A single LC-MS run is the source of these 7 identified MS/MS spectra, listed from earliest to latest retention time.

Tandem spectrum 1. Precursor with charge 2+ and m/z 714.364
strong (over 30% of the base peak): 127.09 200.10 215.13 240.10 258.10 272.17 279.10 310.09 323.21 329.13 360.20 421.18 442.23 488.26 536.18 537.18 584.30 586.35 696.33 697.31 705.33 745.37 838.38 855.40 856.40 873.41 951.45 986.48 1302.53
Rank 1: LEQALQQEQGQR, 0.90
Formula: C58H98N20O22 | Calculated monoisotopic mass: 1426.7165 Da | Taxon: Mus musculus
Fragment assignments: y3 at 360.20; b4 at 442.23; y4 at 488.26; y10-H2O 2+ at 584.30; y6 at 745.37; y7-H2O at 855.40; y7-NH3 at 856.40; y7 at 873.41; y8 at 986.48

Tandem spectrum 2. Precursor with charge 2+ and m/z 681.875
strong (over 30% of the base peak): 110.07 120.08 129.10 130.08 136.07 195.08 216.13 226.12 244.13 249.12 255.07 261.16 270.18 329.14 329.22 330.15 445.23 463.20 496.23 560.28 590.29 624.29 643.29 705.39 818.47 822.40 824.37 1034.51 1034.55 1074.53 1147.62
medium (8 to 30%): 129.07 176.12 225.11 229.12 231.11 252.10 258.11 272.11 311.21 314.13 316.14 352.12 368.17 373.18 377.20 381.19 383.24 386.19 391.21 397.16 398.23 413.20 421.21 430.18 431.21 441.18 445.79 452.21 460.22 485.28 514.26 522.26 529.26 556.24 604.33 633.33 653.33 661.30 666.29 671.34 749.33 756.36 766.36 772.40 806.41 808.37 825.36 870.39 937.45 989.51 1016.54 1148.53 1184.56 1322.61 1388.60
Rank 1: SKISELTTEINK, 0.99
Formula: C58H103N15O22 | Calculated monoisotopic mass: 1361.7402 Da | Taxon: Mus musculus
Fragment assignments: y1-H2O at 129.10; y1-NH3 at 130.08; b2 at 216.13; y2-NH3 at 244.13; b3-H2O at 311.21; b3 at 329.22; y5 at 604.33; y6 at 705.39; y7 at 818.47; b9 at 989.51; y9-H2O at 1016.54; y9 at 1034.55; y10 at 1147.62

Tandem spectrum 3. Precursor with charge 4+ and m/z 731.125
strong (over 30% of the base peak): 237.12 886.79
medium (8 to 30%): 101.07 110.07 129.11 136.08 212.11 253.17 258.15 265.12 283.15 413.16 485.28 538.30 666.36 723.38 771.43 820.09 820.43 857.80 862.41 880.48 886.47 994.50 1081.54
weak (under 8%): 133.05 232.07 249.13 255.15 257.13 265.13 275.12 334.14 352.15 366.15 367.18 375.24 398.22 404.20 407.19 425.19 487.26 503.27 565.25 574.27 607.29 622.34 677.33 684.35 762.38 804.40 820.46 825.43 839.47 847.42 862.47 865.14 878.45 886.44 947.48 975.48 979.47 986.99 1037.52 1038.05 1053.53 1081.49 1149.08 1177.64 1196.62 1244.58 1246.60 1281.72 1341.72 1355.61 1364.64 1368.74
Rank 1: TYSLGSALRPSTSRSLYSSSPGGAYVTR, 0.90
Formula: C126H201N37O43 | Calculated monoisotopic mass: 2920.4679 Da | Taxon: Mus musculus
Fragment assignments: Imm-Y at 136.08; a2 at 237.12; internal SLG at 258.15; b2 at 265.12; b3-H2O at 334.14; b3 at 352.15; y3 at 375.24; y4 at 538.30; y6 at 666.36; y7 at 723.38; y8 at 820.43; y17-NH3 2+ at 886.44; y26 3+ at 886.47; y19 2+ at 986.99; y10 at 994.50; y11 at 1081.54; y12 at 1244.58

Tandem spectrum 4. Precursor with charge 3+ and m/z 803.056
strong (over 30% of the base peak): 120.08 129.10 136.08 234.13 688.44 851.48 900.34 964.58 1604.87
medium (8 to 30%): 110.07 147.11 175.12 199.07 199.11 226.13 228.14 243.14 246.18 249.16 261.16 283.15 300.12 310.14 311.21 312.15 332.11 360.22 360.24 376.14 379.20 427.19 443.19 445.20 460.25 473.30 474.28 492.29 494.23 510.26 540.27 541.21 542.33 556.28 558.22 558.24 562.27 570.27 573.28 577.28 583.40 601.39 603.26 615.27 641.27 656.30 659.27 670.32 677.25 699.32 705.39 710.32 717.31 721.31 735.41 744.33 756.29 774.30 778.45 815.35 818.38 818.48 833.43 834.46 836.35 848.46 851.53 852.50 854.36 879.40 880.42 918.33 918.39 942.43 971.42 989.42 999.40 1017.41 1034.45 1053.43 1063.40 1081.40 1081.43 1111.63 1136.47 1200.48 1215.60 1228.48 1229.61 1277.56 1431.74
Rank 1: NTPPTM[Oxidation]DTDGSYFLYSKLNVK, 0.90
Formula: C107H163N25O36S | Calculated monoisotopic mass: 2406.1413 Da
Fragment assignments: Imm-F at 120.08; Imm-Y at 136.08; y1 at 147.11; b2-NH3 at 199.07; y2 at 246.18; internal DTD at 332.11; y3 at 360.22; internal PPTM[Oxidation] at 443.19; y4 at 473.30; y8-NH3 2+ at 474.28; b5-NH3 at 494.23; internal PPTM[Oxidation]D at 558.22; y5 at 601.39; b6-NH3 at 641.27; internal PPTM[Oxidation]DT at 659.27; y6 at 688.44; b7-NH3 at 756.29; y7-NH3 at 834.46; y7 at 851.48; y8 at 964.58; y9 at 1111.63

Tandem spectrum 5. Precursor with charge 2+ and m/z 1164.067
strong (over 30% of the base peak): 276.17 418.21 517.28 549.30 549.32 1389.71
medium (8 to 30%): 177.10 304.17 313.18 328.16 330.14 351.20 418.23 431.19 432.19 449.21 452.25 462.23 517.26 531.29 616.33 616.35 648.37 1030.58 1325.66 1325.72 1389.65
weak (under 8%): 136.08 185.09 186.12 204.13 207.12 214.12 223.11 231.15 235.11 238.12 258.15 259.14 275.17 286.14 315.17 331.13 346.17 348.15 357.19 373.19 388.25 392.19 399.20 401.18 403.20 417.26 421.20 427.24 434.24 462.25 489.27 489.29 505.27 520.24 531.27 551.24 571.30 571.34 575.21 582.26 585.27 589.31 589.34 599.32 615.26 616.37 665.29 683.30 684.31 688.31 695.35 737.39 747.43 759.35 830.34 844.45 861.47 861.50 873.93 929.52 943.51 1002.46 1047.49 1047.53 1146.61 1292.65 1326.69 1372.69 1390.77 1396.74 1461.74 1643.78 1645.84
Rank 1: YAPSYTPSAPM[Oxidation]DTNLLSNIQK, 0.90
Formula: C102H159N25O35S | Calculated monoisotopic mass: 2326.1151 Da | Taxon: Mus musculus
Fragment assignments: b2 at 235.11; y2-NH3 at 258.15; y2 at 275.17; a3 at 304.17; y3 at 388.25; b4-H2O at 401.18; b5 at 582.26; y5 at 589.34; b6-H2O at 665.29; b6 at 683.30; y12 2+ at 695.35; y9 at 1030.58; y11 at 1292.65; y12-NH3 at 1372.69; y12 at 1389.71; y13-CH4SO at 1396.74

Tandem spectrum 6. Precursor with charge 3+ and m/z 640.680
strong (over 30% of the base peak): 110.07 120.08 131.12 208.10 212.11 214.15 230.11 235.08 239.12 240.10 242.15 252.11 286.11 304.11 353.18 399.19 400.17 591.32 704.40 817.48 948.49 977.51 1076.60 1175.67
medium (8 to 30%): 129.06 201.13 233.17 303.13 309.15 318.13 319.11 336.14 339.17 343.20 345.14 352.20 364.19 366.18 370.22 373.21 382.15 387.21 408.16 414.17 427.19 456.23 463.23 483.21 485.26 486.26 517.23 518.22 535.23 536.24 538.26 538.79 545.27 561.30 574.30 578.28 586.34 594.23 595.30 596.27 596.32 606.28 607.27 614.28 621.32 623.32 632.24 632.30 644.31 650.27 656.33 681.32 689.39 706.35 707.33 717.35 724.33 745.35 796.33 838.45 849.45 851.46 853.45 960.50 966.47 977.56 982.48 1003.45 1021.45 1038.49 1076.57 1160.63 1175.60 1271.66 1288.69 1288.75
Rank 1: VTSDTQIVVC[Carbamidomethyl]LLSSNRK, 0.90
Formula: C80H142N24O28S | Calculated monoisotopic mass: 1919.0146 Da | Taxon: Mus musculus
Fragment assignments: b2 at 201.13; y9 2+ at 538.79; y5-NH3 at 574.30; y5 at 591.32; b6-H2O at 614.28; b6 at 632.30; y6 at 704.40; y7 at 817.48; y15-H2O 2+ at 851.46; y8-NH3 at 960.50; y8 at 977.51; y9 at 1076.60; y10 at 1175.67; y11 at 1288.75

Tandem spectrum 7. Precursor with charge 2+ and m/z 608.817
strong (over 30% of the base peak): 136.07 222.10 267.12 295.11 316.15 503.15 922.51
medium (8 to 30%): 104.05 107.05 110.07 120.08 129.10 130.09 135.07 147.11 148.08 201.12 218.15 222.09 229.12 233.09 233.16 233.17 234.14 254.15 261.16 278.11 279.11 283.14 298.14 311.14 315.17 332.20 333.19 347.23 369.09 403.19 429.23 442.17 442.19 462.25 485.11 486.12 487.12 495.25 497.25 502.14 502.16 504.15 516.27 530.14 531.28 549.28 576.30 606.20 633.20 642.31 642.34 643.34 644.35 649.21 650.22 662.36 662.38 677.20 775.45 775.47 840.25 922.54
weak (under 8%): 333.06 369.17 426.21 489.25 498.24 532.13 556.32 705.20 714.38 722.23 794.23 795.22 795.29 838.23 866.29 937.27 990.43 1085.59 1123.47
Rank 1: MYFIISDLSK, 0.99
Formula: C57H89N11O16S | Calculated monoisotopic mass: 1215.6209 Da | Taxon: Mus musculus
Fragment assignments: Imm-M at 104.05; Imm-F at 120.08; y1-H2O at 129.10; y1-NH3 at 130.09; Imm-Y at 136.07; y2 at 234.14; a2 at 267.12; b2 at 295.11; internal ISD-H2O at 298.14; internal ISD at 316.15; y3 at 347.23; internal IISD at 429.23; b3 at 442.17; y4 at 462.25; y5-H2O at 531.28; y5 at 549.28; y6-H2O at 644.35; y6 at 662.38; y7 at 775.45; y8 at 922.54; y9 at 1085.59

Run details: The origin of the sample is Mus musculus. The study seeks interaction partners of the testis serine protease PRSS37. GFP immunoprecipitations from testis lysates of PRSS37-EGFP knock-in heterozygous mice (three) were compared with those from pAcr-EGFP transgenic mice (three), which served as negative controls for nonspecific binding to anti-GFP beads. enzyme=trypsin. Recorded on TripleTOF 5600.